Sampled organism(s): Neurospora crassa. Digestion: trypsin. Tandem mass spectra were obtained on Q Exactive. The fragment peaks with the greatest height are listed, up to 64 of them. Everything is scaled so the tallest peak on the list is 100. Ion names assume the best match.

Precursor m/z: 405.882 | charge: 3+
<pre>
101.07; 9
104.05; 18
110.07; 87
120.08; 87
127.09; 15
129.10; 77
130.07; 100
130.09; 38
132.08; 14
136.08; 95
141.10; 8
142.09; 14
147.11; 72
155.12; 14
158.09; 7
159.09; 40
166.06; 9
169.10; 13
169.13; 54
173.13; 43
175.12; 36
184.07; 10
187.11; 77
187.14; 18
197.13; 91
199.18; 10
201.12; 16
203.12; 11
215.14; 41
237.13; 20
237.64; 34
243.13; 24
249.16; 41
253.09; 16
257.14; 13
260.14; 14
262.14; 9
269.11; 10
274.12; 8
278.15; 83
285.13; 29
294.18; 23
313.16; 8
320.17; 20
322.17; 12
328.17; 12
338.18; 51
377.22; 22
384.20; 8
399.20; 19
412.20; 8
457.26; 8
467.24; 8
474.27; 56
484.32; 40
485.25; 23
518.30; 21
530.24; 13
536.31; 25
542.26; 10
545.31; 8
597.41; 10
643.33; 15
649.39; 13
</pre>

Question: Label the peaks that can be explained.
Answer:
m/z 104.05: imm(M)
m/z 110.07: imm(H)
m/z 120.08: imm(F)
m/z 129.10: y1-18
m/z 130.09: y1-17
m/z 147.11: y1
m/z 159.09: imm(W)
m/z 173.13: a2
m/z 201.12: b2
m/z 237.64: y4(2+)
m/z 260.14: y2-18
m/z 278.15: y2
m/z 320.17: b3-18
m/z 328.17: internal-PVM
m/z 338.18: b3
m/z 377.22: y3
m/z 384.20: internal-VHF
m/z 457.26: a4
m/z 467.24: b4-18
m/z 474.27: y4
m/z 485.25: b4
m/z 545.31: y5

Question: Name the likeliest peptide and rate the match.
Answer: TVHFWAPVMK
ID confidence: high

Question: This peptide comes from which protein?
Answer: Mitochondrial pyruvate carrier (NCU03155, Q7SEX6), residues 58 to 67.

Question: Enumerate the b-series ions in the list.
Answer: b2, b3 and b4.